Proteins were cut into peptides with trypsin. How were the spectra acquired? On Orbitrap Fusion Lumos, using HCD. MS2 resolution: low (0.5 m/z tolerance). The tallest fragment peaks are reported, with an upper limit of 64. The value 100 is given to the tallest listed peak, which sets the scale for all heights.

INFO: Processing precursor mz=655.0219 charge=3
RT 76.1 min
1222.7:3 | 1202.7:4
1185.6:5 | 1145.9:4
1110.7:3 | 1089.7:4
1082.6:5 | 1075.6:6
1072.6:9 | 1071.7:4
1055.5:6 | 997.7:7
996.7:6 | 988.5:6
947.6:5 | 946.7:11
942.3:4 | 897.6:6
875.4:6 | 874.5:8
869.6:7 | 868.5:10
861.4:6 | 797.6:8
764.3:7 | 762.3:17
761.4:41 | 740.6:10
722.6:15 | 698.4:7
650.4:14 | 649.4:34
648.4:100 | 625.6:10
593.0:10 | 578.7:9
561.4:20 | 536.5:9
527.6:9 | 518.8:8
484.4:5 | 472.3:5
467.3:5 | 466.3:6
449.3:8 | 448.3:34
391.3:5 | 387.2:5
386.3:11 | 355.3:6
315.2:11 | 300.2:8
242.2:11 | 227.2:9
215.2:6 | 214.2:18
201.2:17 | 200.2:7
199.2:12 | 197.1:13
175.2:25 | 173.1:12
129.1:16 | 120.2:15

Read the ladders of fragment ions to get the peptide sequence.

The precursor, m/z 655.0219 with charge state 3+, has neutral mass 1962.044 Da.

From the C-terminus, the y series, with water plus one proton (19.018) as its origin:
y1 175.2: +156.2 = R
y3 391.3: +216.1 = a gap that could be C + L/I, or D + T, or E + S
y4 448.3: +57.0 = G
y5 561.4: +113.1 = L/I
y6 648.4: +87.0 = S
y7 761.4: +113.0 = L/I
y8 874.5: +113.1 = L/I
y9 988.5: +114.0 = N
y10 1075.6: +87.1 = S
y11 1222.7: +147.1 = F
The last y ion falls 740.4 short of MH+, which corresponds to an unresolved gap

b ladder (N-terminus first), start = proton (1.007):
b2 242.2: +241.2 = a gap that could be K/Q + L/I
b3 355.3: +113.1 = L/I
b4 484.4: +129.1 = E
b? 1089.7: +605.3 = an unresolved gap
b? 1202.7: +113.0 = L/I

Across the two ladders, b 484.4 to the complement of y 1222.7: 257.0 = a gap that could be A + W, or E + K/Q, or R + T

What the steps support is [241.2]LE[257.0]FSNLLSLG[216.1]R; they leave the rest open. L stands for leucine or isoleucine, which have the same mass.

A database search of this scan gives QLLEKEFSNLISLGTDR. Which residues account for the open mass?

The gap of 241.2 is QL, calculated 241.143.
The gap of 257.0 is KE, calculated 257.138.
The gap of 216.1 is TD, calculated 216.075.
The peptide's calculated mass is 1962.042 Da.

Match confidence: 99%
Interpreted peaks: 120.2 = imm(F); 175.2 = y1; 214.2 = a2; 242.2 = b2; 355.3 = b3; 391.3 = y3; 448.3 = y4; 449.3 = y4 isotope; 466.3 = b4-H2O; 484.4 = b4; 536.5 = b9-H2O++; 561.4 = y5; 593.0 = b10-H2O++; 648.4 = y6; 649.4 = y6 isotope; 740.6 = y13++; 761.4 = y7; 762.3 = y7 isotope; 874.5 = y8; 875.4 = y8 isotope; 988.5 = y9; 1071.7 = b9-H2O; 1072.6 = b9-NH3; 1075.6 = y10; 1089.7 = b9; 1185.6 = b10-NH3; 1202.7 = b10; 1222.7 = y11